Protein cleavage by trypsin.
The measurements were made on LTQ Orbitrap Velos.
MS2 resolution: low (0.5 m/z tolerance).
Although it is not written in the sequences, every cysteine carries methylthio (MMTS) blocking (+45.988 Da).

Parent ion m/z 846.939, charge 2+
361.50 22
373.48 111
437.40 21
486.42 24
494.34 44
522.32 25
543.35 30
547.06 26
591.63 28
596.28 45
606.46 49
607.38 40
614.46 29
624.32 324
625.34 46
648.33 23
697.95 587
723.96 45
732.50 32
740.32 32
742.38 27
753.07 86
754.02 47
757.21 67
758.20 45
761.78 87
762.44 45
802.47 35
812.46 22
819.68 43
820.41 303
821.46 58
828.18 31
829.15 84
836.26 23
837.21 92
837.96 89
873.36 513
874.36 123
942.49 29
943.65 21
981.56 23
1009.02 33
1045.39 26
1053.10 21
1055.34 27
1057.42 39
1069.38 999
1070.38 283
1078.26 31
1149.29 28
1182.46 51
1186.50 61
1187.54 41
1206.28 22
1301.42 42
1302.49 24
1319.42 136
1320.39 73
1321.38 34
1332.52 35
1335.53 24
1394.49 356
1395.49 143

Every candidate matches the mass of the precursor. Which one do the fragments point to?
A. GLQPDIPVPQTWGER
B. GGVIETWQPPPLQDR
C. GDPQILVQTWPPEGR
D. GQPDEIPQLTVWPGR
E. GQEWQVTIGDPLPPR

GLQPDIPVPQTWGER, candidate A. Ion matches (b and y): 16 for A, 1 for B, 7 for C, 5 for D and 3 for E.

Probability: 99%
Peak labels: y4 at 547.06 | y5 at 648.33 | y7 at 873.36 | y9 at 1069.38 | y10 at 1182.46 | y12 at 1394.49 | y12^2+ at 697.95 | y13^2+ at 761.78 | b6 at 624.32 | b8 at 820.41 | b10 at 1045.39 | b12 at 1332.52 | y13-H2O^2+ at 753.07 | b8-H2O at 802.47 | a6 at 596.28 | p-H2O^2+ at 837.96 | b6 13C at 625.34 | b8 13C at 821.46 | y7 13C at 874.36 | y9 13C at 1070.38 | y12 13C at 1395.49